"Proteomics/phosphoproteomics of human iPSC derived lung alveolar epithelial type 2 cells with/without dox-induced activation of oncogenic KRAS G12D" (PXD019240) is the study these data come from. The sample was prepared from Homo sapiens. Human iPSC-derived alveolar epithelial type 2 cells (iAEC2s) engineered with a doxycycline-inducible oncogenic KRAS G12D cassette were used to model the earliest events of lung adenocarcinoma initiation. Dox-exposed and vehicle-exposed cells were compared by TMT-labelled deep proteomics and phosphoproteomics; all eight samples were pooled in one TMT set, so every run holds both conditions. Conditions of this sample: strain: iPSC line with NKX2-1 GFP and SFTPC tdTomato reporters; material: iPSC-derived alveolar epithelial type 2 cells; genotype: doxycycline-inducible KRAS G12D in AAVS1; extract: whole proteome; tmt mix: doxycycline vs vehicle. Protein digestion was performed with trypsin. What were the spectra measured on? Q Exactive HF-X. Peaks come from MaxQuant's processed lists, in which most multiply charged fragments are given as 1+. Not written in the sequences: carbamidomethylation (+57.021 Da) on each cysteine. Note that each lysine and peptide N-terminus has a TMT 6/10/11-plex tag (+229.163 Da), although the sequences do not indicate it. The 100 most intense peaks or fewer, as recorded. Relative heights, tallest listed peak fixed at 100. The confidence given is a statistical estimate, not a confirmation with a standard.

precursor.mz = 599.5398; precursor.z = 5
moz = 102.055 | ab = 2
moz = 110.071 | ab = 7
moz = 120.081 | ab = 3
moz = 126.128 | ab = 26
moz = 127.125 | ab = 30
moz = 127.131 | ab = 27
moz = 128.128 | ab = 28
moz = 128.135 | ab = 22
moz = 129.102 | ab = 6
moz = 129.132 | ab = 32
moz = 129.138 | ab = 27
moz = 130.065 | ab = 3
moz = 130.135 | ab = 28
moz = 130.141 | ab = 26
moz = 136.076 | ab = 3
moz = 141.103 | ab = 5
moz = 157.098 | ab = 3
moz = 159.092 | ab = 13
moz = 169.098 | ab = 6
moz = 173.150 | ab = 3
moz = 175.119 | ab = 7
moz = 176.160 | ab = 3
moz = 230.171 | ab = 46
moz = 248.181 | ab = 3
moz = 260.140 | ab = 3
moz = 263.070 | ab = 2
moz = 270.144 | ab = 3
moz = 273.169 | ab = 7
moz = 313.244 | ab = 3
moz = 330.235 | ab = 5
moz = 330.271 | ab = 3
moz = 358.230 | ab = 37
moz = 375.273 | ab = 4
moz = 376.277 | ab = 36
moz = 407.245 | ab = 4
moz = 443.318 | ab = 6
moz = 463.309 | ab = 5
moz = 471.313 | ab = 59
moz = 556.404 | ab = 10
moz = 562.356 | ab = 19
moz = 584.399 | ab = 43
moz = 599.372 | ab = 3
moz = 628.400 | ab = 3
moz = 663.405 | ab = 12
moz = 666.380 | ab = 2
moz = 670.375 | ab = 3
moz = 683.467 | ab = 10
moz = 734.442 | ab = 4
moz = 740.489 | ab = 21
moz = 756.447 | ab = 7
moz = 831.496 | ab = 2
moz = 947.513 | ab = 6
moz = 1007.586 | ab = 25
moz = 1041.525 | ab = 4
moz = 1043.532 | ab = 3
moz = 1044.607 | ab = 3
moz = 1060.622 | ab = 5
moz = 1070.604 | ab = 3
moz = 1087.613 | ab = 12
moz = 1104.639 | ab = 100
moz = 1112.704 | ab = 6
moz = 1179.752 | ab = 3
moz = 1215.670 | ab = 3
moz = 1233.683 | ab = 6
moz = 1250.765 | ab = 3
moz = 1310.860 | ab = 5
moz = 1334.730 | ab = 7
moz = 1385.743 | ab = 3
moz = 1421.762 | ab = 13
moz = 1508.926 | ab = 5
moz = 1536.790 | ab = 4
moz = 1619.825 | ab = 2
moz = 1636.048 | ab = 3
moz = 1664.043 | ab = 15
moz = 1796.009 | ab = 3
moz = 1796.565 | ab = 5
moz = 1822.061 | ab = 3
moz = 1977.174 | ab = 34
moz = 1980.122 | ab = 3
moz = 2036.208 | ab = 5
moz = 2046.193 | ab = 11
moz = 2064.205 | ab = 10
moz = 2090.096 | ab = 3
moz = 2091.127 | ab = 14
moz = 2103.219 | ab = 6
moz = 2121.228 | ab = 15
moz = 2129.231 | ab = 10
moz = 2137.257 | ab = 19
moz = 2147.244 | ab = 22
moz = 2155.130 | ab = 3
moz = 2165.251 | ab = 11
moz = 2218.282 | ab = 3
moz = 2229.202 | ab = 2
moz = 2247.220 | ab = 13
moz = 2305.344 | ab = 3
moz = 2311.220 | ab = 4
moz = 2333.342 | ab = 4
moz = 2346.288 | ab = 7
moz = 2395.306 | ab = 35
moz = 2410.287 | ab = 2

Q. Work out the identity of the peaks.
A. 175.119 y1 +R, 1007.586 y6, 1104.639 y7 +P, 1233.683 y8 +E, 1334.730 y9 +T, 1421.762 y10 +S, 1536.790 y11 +D, 2155.130 y14 +NKM[Oxidation], 2311.220 y16 +GV, 2410.287 y17 +V, 358.230 b1 +Q, 471.313 b2 +L, 584.399 b3 +I, 683.467 b4 +V, 740.489 b5 +G, 1310.860 b8 +VNK, 2247.220 b16, 1087.613 y7-17, 1215.670 y8-18, 1619.825 y12-64, 2091.127 y14-64, 2346.288 y17-64, 1508.926 b10-64, 2229.202 b16-18, 330.235 a1, 443.318 a2, 556.404 a3, 129.102 int. VG-28, 157.098 int. VG, 263.070 int. M[Oxidation]D, 628.400 int. GVNK, 102.055 imm E, 136.076 imm Y, 230.171 cleaved tag, 126.128 reporter, 127.125 reporter, 127.131 reporter, 128.128 reporter, 128.135 reporter, 129.132 reporter, 129.138 reporter, 130.135 reporter, 130.141 reporter

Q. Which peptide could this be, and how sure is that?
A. QLIVGVNKM[Oxidation]DSTEPPYSQKR 99%

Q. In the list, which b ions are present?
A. b1, b2, b3, b4, b5, b8 and b16.

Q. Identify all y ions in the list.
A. y1, y6, y7, y8, y9, y10, y11, y14, y16 and y17.

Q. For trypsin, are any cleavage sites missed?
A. 2 (after K8 and K19).

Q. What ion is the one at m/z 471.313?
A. The signal at m/z 471.313 is annotated b2: the first 2 residues (QL), charge 1+.